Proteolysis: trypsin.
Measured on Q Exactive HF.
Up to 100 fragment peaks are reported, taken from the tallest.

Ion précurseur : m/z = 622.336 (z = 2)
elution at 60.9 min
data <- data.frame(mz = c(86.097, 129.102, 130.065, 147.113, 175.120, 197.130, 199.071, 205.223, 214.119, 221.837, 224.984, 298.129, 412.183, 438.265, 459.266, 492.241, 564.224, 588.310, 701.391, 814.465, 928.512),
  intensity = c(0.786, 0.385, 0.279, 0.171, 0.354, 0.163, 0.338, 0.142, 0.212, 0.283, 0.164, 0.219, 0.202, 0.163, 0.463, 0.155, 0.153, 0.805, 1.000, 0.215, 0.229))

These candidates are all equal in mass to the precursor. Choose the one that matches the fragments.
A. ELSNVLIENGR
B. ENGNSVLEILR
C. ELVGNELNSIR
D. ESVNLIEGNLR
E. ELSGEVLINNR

Choose D, ESVNLIEGNLR.

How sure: firm
Interpreted peaks:
175.120 → y1 +R
459.266 → y4 +GNL
588.310 → y5 +E
701.391 → y6 +I
814.465 → y7 +L
928.512 → y8 +N
199.071 → b2-H2O
412.183 → b4-H2O
214.119 → internal-VN
86.097 → Imm-L/I